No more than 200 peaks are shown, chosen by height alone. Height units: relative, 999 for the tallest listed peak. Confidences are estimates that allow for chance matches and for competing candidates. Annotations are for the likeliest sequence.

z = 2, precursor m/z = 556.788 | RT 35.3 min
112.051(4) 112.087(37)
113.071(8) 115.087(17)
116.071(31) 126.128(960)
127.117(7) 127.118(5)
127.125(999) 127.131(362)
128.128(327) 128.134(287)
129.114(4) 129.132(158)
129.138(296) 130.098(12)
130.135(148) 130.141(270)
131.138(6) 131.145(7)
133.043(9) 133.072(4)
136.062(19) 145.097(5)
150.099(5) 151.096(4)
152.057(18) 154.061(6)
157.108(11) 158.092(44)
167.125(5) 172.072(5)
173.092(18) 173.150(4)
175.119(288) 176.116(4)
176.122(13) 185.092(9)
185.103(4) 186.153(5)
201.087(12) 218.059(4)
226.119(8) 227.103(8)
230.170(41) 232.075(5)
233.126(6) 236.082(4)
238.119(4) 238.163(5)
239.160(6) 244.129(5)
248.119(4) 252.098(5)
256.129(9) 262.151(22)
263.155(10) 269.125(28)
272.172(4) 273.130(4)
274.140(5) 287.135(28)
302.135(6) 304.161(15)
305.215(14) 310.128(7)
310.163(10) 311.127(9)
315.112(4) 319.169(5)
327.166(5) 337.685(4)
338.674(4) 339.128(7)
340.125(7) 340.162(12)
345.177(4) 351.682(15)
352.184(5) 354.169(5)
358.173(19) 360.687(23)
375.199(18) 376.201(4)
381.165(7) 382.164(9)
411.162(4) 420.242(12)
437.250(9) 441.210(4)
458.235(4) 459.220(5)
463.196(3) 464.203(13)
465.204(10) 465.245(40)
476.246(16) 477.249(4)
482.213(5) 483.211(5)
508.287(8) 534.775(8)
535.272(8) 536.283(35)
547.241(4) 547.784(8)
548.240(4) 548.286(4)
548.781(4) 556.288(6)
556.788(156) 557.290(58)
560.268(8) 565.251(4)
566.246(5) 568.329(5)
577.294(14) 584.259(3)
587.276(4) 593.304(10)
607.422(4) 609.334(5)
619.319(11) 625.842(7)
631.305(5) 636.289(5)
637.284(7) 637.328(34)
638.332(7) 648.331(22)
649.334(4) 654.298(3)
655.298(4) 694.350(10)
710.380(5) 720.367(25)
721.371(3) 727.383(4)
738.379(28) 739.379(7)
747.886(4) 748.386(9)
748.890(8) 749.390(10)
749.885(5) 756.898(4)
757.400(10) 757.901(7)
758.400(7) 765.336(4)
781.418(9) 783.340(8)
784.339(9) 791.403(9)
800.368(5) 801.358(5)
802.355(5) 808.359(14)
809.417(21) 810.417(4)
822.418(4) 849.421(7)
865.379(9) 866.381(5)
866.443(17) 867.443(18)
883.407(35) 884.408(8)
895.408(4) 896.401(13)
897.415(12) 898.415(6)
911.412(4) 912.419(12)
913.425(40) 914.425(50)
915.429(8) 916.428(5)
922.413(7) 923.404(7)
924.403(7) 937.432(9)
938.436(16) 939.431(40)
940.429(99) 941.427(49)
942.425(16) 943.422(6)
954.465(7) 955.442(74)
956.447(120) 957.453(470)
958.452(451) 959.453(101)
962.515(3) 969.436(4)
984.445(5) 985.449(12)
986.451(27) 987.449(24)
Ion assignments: 112.087: R-NH3 immonium, 126.128: reporter ion, 127.118: reporter ion, 127.125: reporter ion, 127.131: reporter ion, 128.128: reporter ion, 128.134: reporter ion, 129.114: R immonium, 129.132: reporter ion, 129.138: reporter ion, 130.135: reporter ion, 130.141: reporter ion, 131.138: reporter ion, 131.145: reporter ion, 133.043: C(cam) immonium, 157.108: y(1)-H2O, 158.092: y(1)-NH3, 175.119: y(1), 176.122: y(1) M+1, 256.129: int. ATT-H2O, 274.140: int. ATT, 287.135: y(2)-NH3, 302.135: int. TAE, 304.161: y(2), 305.215: tag ion, 345.177: int. ATTA, 358.173: y(3)-NH3, 375.199: y(3), 376.201: y(3) M+1, 437.250: a(1), 458.235: y(4)-H2O, 459.220: y(4)-NH3, 465.245: b(1), 476.246: y(4), 477.249: y(4) M+1, 508.287: a(2), 536.283: b(2), 547.784: parent-H2O++, 548.286: parent-H2O++ M+1, 556.788: parent++, 557.290: parent++ M+1, 560.268: y(5)-NH3, 577.294: y(5), 609.334: a(3), 619.319: b(3)-H2O, 631.305: y(6)-NH3, 637.328: b(3), 638.332: b(3) M+1, 648.331: y(6), 649.334: y(6) M+1, 710.380: a(4), 720.367: b(4)-H2O, 721.371: b(4)-H2O M+1, 738.379: b(4), 739.379: b(4) M+1, 781.418: a(5), 791.403: b(5)-H2O, 809.417: b(5), 810.417: b(5) M+1
Likeliest peptide: (tmtpro)-C(cam)ATTAER - 99%
Explained intensity: 65%; Bonds covered: 6 of 6; Taxon: Homo sapiens; Precursor neutral mass: 1111.561 Da; Order not shown by the fragments: none

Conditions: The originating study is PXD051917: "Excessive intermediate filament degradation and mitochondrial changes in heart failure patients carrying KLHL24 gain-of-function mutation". Sample organism: Homo sapiens. Digestion was done with trypsin. Spectra were recorded on Orbitrap Exploris 480 using HCD fragmentation.